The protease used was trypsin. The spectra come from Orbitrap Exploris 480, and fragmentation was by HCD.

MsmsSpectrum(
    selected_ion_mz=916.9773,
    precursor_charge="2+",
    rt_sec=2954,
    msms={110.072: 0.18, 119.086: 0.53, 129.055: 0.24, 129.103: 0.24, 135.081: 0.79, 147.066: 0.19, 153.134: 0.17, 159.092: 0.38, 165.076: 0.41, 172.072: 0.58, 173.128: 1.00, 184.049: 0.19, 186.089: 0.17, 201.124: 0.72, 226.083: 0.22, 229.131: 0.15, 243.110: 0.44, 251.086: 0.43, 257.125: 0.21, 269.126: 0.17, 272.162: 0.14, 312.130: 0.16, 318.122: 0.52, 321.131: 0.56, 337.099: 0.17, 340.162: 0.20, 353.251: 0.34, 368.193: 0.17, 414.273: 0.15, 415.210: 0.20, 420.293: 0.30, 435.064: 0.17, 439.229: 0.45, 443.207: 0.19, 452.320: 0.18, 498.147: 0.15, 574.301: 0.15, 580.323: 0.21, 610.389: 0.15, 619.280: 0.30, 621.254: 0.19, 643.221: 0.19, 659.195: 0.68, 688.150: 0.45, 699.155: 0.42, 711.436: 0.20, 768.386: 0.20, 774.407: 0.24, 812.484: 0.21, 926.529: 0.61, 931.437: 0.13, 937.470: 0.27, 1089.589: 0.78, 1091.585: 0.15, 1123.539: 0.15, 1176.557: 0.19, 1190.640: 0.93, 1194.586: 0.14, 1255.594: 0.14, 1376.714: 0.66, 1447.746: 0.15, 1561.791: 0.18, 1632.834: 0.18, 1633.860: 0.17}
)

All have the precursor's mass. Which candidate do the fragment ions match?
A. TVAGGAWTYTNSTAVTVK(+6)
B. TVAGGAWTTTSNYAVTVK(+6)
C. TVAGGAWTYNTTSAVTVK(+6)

Answer: C

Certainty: very high
Interpreted peaks:
y1	153.134
y3	353.251
y4	452.320
y6	610.389
y7	711.436
y8	812.484
y9	926.529
y10	1089.589
y11	1190.640
y12	1376.714
y13	1447.746
y15	1561.791
y16	1632.834
b2	201.124
b3	272.162
b5-H2O	368.193
b6-H2O	439.229
a2	173.128
int AGG	186.089
int AGGA	257.125
immonium W	159.092